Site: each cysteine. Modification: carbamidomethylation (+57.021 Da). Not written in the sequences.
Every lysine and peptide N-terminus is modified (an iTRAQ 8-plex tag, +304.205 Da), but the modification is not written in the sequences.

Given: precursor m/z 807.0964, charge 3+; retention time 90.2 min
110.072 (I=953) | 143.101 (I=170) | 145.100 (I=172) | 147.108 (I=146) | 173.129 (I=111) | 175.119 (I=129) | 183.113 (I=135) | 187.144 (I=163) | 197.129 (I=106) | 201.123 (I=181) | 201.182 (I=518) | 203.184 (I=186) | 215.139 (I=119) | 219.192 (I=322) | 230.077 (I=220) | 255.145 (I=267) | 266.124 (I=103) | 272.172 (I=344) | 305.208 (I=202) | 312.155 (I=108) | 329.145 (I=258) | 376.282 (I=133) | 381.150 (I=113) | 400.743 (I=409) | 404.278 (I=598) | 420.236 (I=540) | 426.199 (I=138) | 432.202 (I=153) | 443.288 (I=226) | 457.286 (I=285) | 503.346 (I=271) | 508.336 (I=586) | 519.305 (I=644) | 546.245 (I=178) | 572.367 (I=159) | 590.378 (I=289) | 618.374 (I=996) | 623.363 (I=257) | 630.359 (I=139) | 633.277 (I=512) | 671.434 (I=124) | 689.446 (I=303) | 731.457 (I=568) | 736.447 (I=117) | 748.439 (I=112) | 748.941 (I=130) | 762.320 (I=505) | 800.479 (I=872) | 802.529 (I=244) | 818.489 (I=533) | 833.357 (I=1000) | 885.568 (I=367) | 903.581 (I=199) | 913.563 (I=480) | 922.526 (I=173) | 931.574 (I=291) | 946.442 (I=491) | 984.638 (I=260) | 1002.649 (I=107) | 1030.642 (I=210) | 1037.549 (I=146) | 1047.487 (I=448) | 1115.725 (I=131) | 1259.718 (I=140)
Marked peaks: 175.119 [y1+ +R] | 272.172 [y2+ +P] | 432.202 [y3+ +C] | 546.245 [y4+ +N] | 633.277 [y5+ +S] | 762.320 [y6+ +E] | 833.357 [y7+ +A] | 946.442 [y8+ +I] | 1047.487 [y9+ +T] | 420.236 [b1+ +D] | 519.305 [b2+ +V] | 618.374 [b3+ +V] | 731.457 [b4+ +L] | 818.489 [b5+ +S] | 931.574 [b6+ +I] | 1030.642 [b7+ +V] | 1259.718 [b9+ +ND] | 255.145 [y2-NH3+] | 800.479 [b5-H2O+] | 913.563 [b6-H2O+] | 590.378 [a3+] | 903.581 [a6+] | 1002.649 [a7+] | 173.129 [internal-LS-CO] | 183.113 [internal-LS-H2O] | 187.144 [internal-LT-CO] | 197.129 [internal-LT-H2O] | 201.123 [internal-LS] | 215.139 [internal-LT] | 230.077 [internal-ND] | 329.145 [internal-VND]
Suggested sequence: DVVLSIVNDLTIAESNCPR (99%)
Modifications: only the fixed ones
Chemical formula: C96[13C]7H175N28[15N]O35S
Precursor mass error: -2.4 ppm
Backbone bonds with an ion: 17 of 18
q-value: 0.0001
Protein: Collagen alpha-3(VI) chain (COL6A3, P12111)
Protein's organism: Homo sapiens
Neutral mass: 2418.267 Da
Order taken from the database: N8-D9

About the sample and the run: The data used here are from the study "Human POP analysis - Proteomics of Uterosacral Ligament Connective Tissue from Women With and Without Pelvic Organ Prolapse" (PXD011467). organism=Homo sapiens. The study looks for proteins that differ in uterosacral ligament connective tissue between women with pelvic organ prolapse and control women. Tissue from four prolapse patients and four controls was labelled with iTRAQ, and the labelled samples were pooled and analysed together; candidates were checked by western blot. Tissue ground in liquid nitrogen, extracted in SDS/DTT/Tris buffer at 95 °C with sonication, tryptic digestion, iTRAQ labelling, LC-MS/MS on a Q Exactive. Protein digestion was performed with trypsin. Acquisition instrument: Q Exactive.